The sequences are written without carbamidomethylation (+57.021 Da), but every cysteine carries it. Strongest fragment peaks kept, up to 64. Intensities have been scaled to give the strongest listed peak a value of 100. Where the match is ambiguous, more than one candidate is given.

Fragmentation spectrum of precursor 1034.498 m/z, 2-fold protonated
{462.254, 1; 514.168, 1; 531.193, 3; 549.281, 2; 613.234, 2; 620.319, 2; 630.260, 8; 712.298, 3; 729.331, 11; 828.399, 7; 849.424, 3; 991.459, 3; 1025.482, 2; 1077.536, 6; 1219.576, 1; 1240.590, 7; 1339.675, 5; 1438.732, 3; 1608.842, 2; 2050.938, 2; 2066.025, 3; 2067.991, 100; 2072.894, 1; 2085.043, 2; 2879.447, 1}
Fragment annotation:
m/z 462.254: y4
m/z 549.281: y5
m/z 620.319: y6
m/z 849.424: y8
m/z 1077.536: y10
m/z 1240.590: y11
m/z 1339.675: y12
m/z 1438.732: y13
m/z 1608.842: y15
m/z 531.193: b5
m/z 630.260: b6
m/z 729.331: b7
m/z 828.399: b8
m/z 991.459: b9
m/z 1219.576: b11
m/z 514.168: b5-NH3
m/z 613.234: b6-NH3
m/z 712.298: b7-NH3
m/z 1025.482: parent-H2O++
m/z 2067.991: parent
Rank 1: NANCAVVVYDITQASSLDK (99%)
Modifications: only the fixed ones
Chemical formula: C87H142N24O32S
Calculated monoisotopic mass: 2066.9943 Da
Source protein: Rab5 (PDIGIT_LOCUS9224, A0A9W4UJG1)
Position in protein: 94-112
Species: Periconia digitata
Precursor neutral mass: 2066.981 Da

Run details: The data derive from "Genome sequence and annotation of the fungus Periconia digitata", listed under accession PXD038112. Material from Periconia digitata was analysed. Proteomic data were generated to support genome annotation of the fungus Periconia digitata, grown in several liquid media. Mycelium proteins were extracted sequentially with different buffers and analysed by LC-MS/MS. Sample conditions: strain: Y3 (CNCM I-4278); material: mycelium. The protein sample was treated with trypsin for digestion. Spectra from timsTOF Pro.